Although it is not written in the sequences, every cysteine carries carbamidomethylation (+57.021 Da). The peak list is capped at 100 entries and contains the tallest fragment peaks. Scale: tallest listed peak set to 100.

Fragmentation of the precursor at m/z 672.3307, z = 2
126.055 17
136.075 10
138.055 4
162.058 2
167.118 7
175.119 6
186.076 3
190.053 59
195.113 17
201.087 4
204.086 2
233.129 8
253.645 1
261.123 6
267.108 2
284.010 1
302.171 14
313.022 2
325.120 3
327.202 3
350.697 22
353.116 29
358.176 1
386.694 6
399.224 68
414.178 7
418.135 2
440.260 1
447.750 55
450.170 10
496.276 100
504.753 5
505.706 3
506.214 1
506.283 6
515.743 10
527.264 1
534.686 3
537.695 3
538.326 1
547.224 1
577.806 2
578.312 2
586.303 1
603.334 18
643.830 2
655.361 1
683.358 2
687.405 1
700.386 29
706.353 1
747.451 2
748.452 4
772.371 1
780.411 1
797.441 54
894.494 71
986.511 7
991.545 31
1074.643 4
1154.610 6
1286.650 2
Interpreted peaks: y1 +R 175.12; y4 +PPH 506.28; y5 +P 603.33; y5(2+) 302.17; y6 +P 700.39; y6(2+) 350.70; y7 +P 797.44; y7(2+) 399.22; y8 +P 894.49; y8(2+) 447.75; y9 +P 991.55; y9(2+) 496.28; y10 +Y 1154.61; y10(2+) 577.81; b1 +[Acetyl]-M[Oxidation] 190.05; b2 +Y 353.12; b3 +P 450.17; b4 +P 547.22; y5-17 586.30; y6-17 683.36; y7-17 780.41; a1 162.06; a2 325.12; internal PP-28 167.12; internal PP 195.11; internal YP-28 233.13; internal YP 261.12; internal YPP 358.18; immonium Y 136.08; y10(2+) M+1 578.31
Top hit: [Acetyl]-M[Oxidation]YPPPPPPPHR (confident, 99%)
Modified residues: acetylation on the N-terminus and oxidation on M1
Formula: C63H90N16O15S
Theoretical neutral mass: 1342.6492 Da
Precursor error: -1.8 ppm
Bonds covered: 8 of 10
From protein: Endoplasmic reticulum mannosyl-oligosaccharide 1,2-alpha-mannosidase (MAN1B1, Q9UKM7)
Protein's organism: Homo sapiens
Precursor neutral mass: 1342.647 Da

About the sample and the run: Species: Homo sapiens. Fragmentation method: HCD.